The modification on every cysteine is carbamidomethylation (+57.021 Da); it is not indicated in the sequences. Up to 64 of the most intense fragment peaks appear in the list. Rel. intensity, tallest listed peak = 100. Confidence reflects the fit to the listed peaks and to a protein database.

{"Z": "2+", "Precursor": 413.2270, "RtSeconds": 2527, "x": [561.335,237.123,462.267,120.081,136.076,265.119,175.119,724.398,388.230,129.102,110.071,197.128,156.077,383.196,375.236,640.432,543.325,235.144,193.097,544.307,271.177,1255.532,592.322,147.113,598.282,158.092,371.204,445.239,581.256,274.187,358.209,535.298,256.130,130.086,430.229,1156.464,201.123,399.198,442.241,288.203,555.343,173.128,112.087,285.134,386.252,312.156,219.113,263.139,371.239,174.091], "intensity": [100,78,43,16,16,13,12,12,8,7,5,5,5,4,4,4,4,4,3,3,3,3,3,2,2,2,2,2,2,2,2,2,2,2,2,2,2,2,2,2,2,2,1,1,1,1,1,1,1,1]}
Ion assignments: 112.087 immonium R-NH3; 136.076 immonium Y; 158.092 y1-NH3; 173.128 int. SI-CO; 175.119 y1; 201.123 int. SI; 235.144 int. YV-CO; 237.123 a2; 263.139 int. YV; 265.119 b2; 271.177 y2-NH3; 288.203 y2; 358.209 y3-NH3; 375.236 y3; 445.239 y4-NH3; 462.267 y4; 543.325 y5-H2O; 544.307 y5-NH3; 561.335 y5; 724.398 y6
Top hit: TYVSSIR
Probability: 99%
Modifications: none | Theoretical neutral mass: 824.4392 Da | Cleavages seen: 6 of 6 | Precursor neutral mass: 824.439 Da | Order not fixed by the main ion series: none

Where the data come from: Digestion enzyme: trypsin. Which instrument? Orbitrap Exploris 480.